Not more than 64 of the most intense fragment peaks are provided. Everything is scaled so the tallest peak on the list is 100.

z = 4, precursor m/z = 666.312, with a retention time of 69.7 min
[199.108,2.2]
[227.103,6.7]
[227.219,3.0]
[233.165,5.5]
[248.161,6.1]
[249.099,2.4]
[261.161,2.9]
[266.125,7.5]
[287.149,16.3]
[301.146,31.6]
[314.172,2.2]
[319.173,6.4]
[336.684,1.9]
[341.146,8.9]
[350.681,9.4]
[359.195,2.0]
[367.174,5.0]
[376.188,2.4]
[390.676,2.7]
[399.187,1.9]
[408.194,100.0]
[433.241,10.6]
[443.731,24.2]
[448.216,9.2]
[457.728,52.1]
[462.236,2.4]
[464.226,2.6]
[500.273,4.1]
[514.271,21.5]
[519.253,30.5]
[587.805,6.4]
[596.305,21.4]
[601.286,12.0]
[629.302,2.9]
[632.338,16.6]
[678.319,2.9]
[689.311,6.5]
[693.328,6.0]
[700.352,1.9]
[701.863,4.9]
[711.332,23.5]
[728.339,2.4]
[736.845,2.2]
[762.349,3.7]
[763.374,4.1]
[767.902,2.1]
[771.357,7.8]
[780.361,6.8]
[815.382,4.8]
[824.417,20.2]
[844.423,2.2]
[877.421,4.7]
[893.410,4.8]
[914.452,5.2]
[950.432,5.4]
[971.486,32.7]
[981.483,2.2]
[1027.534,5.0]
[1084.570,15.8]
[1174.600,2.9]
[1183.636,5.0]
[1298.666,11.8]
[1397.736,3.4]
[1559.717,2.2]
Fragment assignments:
319.173,y3
448.216,y4
462.236,b4
519.253,y5
629.302,b11(2+)
632.338,y6
693.328,b12(2+)
736.845,b13(2+)
763.374,y7
771.357,b14-18(2+)
780.361,b14(2+)
844.423,b8
877.421,y8
893.410,b16(2+)
950.432,b17(2+)
981.483,b9
1559.717,b14
Peptide: KFGEPEGVHFEQSSPENMLAESGR (0.99)
Mods: none | Elemental formula: C114H172N32O40S | Explained intensity: 18% | Cleavages seen: 13 of 23 | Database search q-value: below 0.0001 | Source protein: Unconventional myosin-Va isoform X2 (myo5ab, A0A8M3API9) | Observed mass: 2661.219 Da
Apparently also in the isolation window: HQTPHVDVLFIDYGQTK (3+, m/z 666.68): y2 248.161, b2 266.125, b3 367.174, y4 433.241, b4 464.226, y5 596.305, b5 601.286, b6 700.352, y6 711.332, b7 815.382, y7 824.417, b8 914.452, y8 971.486, b9 1027.534, y9 1084.570, b10 1174.600, y10 1183.636, y11 1298.666, y12 1397.736

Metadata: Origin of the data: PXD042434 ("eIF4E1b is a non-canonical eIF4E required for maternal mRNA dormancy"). The sample derives from Danio rerio. Proteins were subjected to digestion with trypsin. Peptides were fragmented with HCD.